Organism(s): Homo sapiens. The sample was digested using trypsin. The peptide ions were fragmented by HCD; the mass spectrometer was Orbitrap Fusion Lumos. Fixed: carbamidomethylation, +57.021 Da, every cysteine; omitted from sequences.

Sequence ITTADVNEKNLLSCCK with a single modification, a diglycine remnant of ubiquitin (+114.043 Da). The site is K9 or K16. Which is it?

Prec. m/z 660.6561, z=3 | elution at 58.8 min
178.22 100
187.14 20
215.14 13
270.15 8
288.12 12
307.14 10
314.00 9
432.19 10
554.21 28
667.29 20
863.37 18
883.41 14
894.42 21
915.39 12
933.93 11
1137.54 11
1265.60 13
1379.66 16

The modification is located at K9, i.e. ITTADVNEK[GG]NLLSCCK. The fragment evidence, y2 at 307.14, y4 at 554.21 and y5 at 667.29, agrees with K9 but not with K16.

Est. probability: 99%
Peak identities: 187.14 [a2], 215.14 [b2], 288.12 [int(TAD)], 307.14 [y2], 554.21 [y4], 667.29 [y5], 883.41 [y14^2], 894.42 [y7], 933.93 [y15^2], 1265.60 [y9], 1379.66 [y10]